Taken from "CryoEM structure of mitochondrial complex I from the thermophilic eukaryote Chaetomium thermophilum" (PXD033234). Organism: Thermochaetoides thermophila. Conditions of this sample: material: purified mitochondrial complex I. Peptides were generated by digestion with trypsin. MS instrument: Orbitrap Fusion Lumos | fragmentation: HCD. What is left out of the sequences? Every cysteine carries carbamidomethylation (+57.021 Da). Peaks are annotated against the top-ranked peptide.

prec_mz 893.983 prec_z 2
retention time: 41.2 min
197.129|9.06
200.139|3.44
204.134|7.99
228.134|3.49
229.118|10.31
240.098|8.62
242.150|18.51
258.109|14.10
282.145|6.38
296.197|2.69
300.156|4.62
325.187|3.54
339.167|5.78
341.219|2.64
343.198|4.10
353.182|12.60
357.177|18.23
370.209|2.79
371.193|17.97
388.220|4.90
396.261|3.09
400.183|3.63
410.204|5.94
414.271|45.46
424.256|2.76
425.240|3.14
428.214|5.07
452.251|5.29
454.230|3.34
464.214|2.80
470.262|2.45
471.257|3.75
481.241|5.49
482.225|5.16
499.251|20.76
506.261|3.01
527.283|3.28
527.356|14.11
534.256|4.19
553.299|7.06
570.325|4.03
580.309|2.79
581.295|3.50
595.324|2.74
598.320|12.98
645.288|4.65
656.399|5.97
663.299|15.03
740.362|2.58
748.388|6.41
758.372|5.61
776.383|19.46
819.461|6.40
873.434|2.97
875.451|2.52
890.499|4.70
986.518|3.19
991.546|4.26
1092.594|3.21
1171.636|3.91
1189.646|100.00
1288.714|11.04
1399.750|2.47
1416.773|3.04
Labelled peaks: y2 +GK 204.13 | y4 +PL 414.27 | y5 +L 527.36 | y6 +E 656.40 | y7 +Y 819.46 | y8 +A 890.50 | y9 +T 991.55 | y10 +T 1092.59 | y11 +P 1189.65 | y11²⁺ 595.32 | y12 +V 1288.71 | y13 +Q 1416.77 | b3 +AAV 242.15 | b4 +E 371.19 | b5 +Q 499.25 | b6 +V 598.32 | y4-H2O 396.26 | y11-H2O 1171.64 | y13-NH3 1399.75 | b4-H2O 353.18 | b5-H2O 481.24 | b5-NH3 482.23 | b6-H2O 580.31 | b6-NH3 581.30 | a4 343.20 | a5 471.26 | a6 570.33 | VP internal 197.13 | QV-CO internal 200.14 | QV internal 228.13 | VE internal 229.12 | EQ-H2O internal 240.10 | EQ internal 258.11 | AVE-H2O internal 282.15 | AVE internal 300.16 | QVP internal 325.19 | VEQ-H2O internal 339.17 | VEQ internal 357.18 | AVEQ internal 428.21 | EQVP internal 454.23 | PTTAY internal 534.26 | PTTAYE internal 663.30
Possible sequences: {"AAVEQVPTTAYELPLGK": 0.99}
Elemental formula: C81H131N19O26; Bonds covered: 12 of 16; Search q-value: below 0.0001